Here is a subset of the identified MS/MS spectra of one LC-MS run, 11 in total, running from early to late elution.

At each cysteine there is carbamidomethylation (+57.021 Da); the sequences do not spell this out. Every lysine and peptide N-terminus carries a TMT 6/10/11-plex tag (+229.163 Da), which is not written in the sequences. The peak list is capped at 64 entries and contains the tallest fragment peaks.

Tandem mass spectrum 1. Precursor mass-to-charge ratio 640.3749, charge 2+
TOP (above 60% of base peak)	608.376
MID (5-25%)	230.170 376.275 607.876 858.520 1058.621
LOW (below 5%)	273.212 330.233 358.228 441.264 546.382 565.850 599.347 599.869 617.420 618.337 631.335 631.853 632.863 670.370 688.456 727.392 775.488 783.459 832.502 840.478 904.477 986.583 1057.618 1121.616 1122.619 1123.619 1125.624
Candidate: QM[+15.9949]SAAGIK
Match confidence: 90%
Annotation: 608.38 (p-64^2), 230.17 (tag ion), 858.52 (y7-64), 376.28 (y1), 358.23 (b1), 330.23 (a1), 546.38 (y3), 775.49 (y6), 688.46 (y5), 617.42 (y4), 840.48 (b7-64), 670.37 (b5-64), 727.39 (b6-64), 441.26 (b2-64), 904.48 (b7)

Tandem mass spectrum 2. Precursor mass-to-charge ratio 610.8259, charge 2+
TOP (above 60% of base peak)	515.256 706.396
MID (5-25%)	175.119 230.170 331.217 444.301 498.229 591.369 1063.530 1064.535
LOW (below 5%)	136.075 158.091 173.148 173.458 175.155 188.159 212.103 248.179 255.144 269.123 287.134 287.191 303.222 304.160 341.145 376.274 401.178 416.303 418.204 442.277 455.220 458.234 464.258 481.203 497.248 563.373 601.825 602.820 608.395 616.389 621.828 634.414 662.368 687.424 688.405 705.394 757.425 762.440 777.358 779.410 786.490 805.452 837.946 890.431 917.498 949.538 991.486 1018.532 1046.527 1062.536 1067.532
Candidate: TLFDPNER
Match confidence: 99%
Annotation: 515.26 (y4), 706.40 (b4), 175.12 (y1), 230.17 (tag ion), 331.22 (b1), 498.23 (y4-17), 444.30 (b2), 591.37 (b3), 890.43 (y7), 341.15 (internal-PNE), 303.22 (a1), 917.50 (b6), 1046.53 (b7), 212.10 (internal-PN), 401.18 (y3-17), 777.36 (y6), 158.09 (y1-17), 563.37 (a3), 418.20 (y3), 416.30 (a2), 1018.53 (a7), 497.25 (y4-18), 304.16 (y2), 287.13 (y2-17), 601.83 (p-18^2)

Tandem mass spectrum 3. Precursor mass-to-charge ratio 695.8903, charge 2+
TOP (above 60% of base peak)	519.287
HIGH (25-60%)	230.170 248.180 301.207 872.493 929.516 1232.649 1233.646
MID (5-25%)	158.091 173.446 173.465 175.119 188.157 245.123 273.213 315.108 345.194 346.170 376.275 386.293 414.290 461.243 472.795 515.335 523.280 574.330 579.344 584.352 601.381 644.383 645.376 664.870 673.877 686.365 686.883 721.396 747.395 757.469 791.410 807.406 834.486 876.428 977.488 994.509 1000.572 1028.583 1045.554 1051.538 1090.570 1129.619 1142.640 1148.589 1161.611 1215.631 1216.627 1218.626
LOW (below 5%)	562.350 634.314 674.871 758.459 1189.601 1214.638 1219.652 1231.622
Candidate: AITELDGVTSR
Match confidence: 99%
Annotation: 519.29 (y5), 872.49 (b6), 230.17 (tag ion), 301.21 (b1), 929.52 (b7), 175.12 (y1), 644.38 (b4), 977.49 (y9), 1090.57 (y10), 686.88 (p-18^2), 414.29 (b2), 273.21 (a1), 1028.58 (b8), 757.47 (b5), 346.17 (y3-17), 747.40 (y7), 245.12 (y2-17), 515.34 (b3), 386.29 (a2), 1129.62 (b9), 876.43 (y8), 158.09 (y1-17), 634.31 (y6)

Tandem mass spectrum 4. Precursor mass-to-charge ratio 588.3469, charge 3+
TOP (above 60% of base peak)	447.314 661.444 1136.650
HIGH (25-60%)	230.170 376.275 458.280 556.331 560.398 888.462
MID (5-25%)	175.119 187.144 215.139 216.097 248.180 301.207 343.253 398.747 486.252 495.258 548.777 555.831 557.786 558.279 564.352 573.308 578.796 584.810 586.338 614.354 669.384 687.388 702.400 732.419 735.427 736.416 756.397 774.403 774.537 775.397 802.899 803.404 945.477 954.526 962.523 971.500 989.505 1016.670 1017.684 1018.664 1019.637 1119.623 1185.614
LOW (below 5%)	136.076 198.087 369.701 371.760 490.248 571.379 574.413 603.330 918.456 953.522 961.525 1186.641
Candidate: IDQTSNTLTLAK
Match confidence: 99%
Annotation: 447.31 (y2), 661.44 (y4), 376.28 (y1), 230.17 (tag ion), 560.40 (y3), 458.28 (b2), 888.46 (b6), 687.39 (b4), 989.51 (b7), 586.34 (b3), 971.50 (b7-18), 187.14 (internal-TL-28), 343.25 (b1), 216.10 (internal-NT), 669.38 (b4-18), 215.14 (internal-TL), 774.54 (y5), 198.09 (internal-NT-18)

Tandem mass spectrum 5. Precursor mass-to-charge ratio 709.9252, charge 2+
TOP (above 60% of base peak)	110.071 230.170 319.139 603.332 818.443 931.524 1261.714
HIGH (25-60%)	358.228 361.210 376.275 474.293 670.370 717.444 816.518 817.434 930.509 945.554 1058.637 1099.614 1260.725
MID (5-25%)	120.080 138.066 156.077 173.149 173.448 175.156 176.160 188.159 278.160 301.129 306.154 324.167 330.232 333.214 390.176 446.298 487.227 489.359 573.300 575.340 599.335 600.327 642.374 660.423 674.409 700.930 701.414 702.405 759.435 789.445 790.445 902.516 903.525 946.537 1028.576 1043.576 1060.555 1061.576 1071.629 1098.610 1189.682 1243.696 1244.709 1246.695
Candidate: MLEVGGNIK
Match confidence: 99%
Annotation: 230.17 (tag ion), 603.33 (b3), 717.44 (y5), 376.28 (y1), 361.21 (b1), 816.52 (y6), 1058.64 (y8), 474.29 (b2), 945.55 (y7), 702.41 (b4), 333.21 (a1), 489.36 (y2), 1043.58 (b8), 701.41 (p-17^2), 660.42 (y4), 575.34 (a3), 674.41 (a4), 446.30 (a2)
Probable co-eluting peptide: QPGSAFLPAHY, 2+, precursor 708.88. Ions: 319.14 (y2), 390.18 (y3), 487.23 (y4), 599.34 (b4), 670.37 (b5), 817.43 (b6), 1098.61 (b9)

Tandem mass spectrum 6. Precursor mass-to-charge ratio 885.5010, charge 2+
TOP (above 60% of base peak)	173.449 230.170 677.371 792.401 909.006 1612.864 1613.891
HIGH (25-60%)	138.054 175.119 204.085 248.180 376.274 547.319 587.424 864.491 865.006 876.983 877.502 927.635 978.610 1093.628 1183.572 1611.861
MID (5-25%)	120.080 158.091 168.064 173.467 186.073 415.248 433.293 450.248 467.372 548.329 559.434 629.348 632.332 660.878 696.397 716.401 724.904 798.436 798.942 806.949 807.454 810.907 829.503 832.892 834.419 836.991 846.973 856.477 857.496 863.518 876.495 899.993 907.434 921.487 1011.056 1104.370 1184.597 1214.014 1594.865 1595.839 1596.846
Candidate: KLYDDLNAGFR
Match confidence: 99%
Annotation: 677.37 (y6), 230.17 (tag ion), 792.40 (y7), 1093.63 (b5), 978.61 (b4), 587.42 (b1), 175.12 (y1), 876.98 (p-17^2), 1183.57 (y10), 547.32 (b5^2), 724.90 (b9^2), 696.40 (b8^2), 660.88 (b7^2), 716.40 (b9-17^2), 876.50 (p-18^2), 907.43 (y8), 798.94 (b10^2 13C), 158.09 (y1-17), 120.08 (imm(F)), 450.25 (y4), 798.44 (b10^2), 559.43 (a1)

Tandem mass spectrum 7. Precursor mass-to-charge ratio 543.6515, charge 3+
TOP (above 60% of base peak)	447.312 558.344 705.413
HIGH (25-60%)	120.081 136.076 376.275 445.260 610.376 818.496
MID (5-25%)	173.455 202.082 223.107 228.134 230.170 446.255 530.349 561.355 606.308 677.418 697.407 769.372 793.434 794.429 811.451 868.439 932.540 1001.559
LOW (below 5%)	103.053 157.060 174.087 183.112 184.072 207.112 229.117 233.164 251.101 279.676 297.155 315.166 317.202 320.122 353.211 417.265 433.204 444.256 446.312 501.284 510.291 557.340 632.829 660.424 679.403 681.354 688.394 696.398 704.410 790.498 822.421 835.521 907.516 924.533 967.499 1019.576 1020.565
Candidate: SQLFINSYAK
Match confidence: 99%
Annotation: 705.41 (b4), 447.31 (y2), 558.34 (b3), 376.28 (y1), 445.26 (b2), 120.08 (imm(F)), 610.38 (y3), 136.08 (imm(Y)), 818.50 (b5), 697.41 (y4), 811.45 (y5), 230.17 (tag ion), 530.35 (a3), 677.42 (a4), 794.43 (y5-17), 1001.56 (b7-18), 932.54 (b6), 223.11 (internal-SY-28), 202.08 (internal-NS), 793.43 (y5-18), 228.13 (internal-IN), 1019.58 (b7), 317.20 (b1), 417.27 (a2), 174.09 (internal-NS-28), 790.50 (a5), 184.07 (internal-NS-18), 297.16 (internal-INS-18), 679.40 (y4-18), 924.53 (y6), 315.17 (internal-INS), 251.10 (internal-SY)

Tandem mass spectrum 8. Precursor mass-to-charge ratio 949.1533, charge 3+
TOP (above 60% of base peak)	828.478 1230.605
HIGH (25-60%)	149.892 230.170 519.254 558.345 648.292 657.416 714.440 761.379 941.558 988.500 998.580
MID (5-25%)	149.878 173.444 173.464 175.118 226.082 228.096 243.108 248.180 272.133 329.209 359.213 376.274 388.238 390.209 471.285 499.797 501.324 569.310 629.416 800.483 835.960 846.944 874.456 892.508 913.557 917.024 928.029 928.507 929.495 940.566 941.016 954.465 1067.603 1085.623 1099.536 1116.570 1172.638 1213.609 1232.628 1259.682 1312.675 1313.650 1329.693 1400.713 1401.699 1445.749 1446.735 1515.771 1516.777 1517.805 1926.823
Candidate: GTIGVGNLGSSSADAVNQNIIEETNR
Match confidence: 99%
Annotation: 828.48 (b7), 1230.61 (y10), 657.42 (b5), 761.38 (y6), 941.56 (b8), 648.29 (y5), 230.17 (tag ion), 988.50 (y8), 998.58 (b9), 558.35 (b4), 519.25 (y4), 714.44 (b6), 1329.69 (y11), 501.32 (b3), 874.46 (y7), 1085.62 (b10), 390.21 (y3), 1116.57 (y9), 175.12 (y1), 1400.71 (y12), 1516.78 (b15), 800.48 (a7), 629.42 (a5), 1172.64 (b11), 243.11 (internal-NQ), 1259.68 (b12), 388.24 (b2), 1445.75 (b14), 1099.54 (y9-17), 1312.68 (y11-17), 1067.60 (b10-18), 272.13 (y2-17)

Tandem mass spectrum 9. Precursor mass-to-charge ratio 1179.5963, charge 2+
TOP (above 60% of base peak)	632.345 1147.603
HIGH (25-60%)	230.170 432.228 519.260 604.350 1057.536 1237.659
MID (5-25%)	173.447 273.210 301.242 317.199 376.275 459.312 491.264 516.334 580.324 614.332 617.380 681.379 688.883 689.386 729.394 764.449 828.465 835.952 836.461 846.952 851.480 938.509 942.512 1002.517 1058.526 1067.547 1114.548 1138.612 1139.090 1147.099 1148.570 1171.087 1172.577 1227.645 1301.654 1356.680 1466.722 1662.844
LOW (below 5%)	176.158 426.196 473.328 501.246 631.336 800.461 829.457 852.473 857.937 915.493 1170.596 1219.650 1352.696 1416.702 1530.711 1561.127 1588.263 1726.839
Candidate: SDSLPVNDGLESSFTGM[+15.9949]K
Match confidence: 99%
Annotation: 1147.60 (p-64^2), 632.35 (b4), 519.26 (b3), 604.35 (a4), 432.23 (b2), 230.17 (tag ion), 1057.54 (b8), 1237.66 (y10-64), 516.33 (y3-64), 376.28 (y1), 828.47 (b6), 938.51 (y7-64), 617.38 (y4-64), 1662.84 (y14-64), 1301.65 (y10), 614.33 (b4-18), 764.45 (y5-64), 317.20 (b1), 1171.09 (p-17^2), 491.26 (a3), 942.51 (b7), 729.39 (b5), 851.48 (y6-64), 1227.65 (b10), 1356.68 (b11), 1002.52 (y7), 681.38 (y4), 459.31 (y2-64), 580.32 (y3), 1114.55 (b9), 1466.72 (y12-64), 1530.71 (y12), 1726.84 (y14), 1170.60 (p-18^2), 426.20 (internal-PVND), 1416.70 (y11), 501.25 (b3-18), 915.49 (y6)

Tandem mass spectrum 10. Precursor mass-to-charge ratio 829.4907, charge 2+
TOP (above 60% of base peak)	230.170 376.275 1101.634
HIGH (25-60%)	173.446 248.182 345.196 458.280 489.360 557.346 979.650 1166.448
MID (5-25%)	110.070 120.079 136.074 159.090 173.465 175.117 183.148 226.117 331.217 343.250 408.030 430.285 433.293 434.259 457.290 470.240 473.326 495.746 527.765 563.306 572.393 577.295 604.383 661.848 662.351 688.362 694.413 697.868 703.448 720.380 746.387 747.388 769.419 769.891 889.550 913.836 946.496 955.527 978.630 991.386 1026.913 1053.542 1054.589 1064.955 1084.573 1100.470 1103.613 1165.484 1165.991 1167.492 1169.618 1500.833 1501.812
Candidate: DIVPDSVVDLK
Match confidence: 99%
Annotation: 230.17 (tag ion), 376.28 (y1), 1101.63 (y8), 557.35 (b3), 458.28 (b2), 489.36 (y2), 345.20 (b1), 889.55 (y6), 769.42 (b5), 430.29 (a2), 1169.62 (b9), 604.38 (y3), 703.45 (y4), 1054.59 (b8), 955.53 (b7)

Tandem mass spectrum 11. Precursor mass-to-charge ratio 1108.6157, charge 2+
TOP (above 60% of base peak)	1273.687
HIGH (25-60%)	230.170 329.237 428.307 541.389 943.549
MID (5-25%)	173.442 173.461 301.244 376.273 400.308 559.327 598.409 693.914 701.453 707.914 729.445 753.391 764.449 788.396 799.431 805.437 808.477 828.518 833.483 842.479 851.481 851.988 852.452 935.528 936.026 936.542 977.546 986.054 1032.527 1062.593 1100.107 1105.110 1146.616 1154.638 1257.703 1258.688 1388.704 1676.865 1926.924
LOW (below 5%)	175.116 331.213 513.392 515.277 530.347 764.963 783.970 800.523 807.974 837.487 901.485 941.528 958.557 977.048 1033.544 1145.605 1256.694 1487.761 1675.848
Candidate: VVIGMVDPNPIVFSSGISR
Match confidence: 99%
Annotation: 1273.69 (y12), 943.55 (b7), 428.31 (b2), 329.24 (b1), 230.17 (tag ion), 541.39 (b3), 729.45 (b5), 301.24 (a1), 598.41 (b4), 1100.11 (p-17^2), 828.52 (b6), 1062.59 (y10), 1388.70 (y13), 1154.64 (b9), 400.31 (a2), 852.45 (y8), 701.45 (a5), 753.39 (y7), 1487.76 (y14), 513.39 (a3), 175.12 (y1), 1675.85 (y16), 800.52 (a6)

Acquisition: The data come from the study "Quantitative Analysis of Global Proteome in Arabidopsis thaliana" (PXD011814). In terms of species, the sample is from Arabidopsis thaliana. Experimental condition: material: seedling. Digested with trypsin. The spectra come from Q Exactive, and fragmentation was by HCD.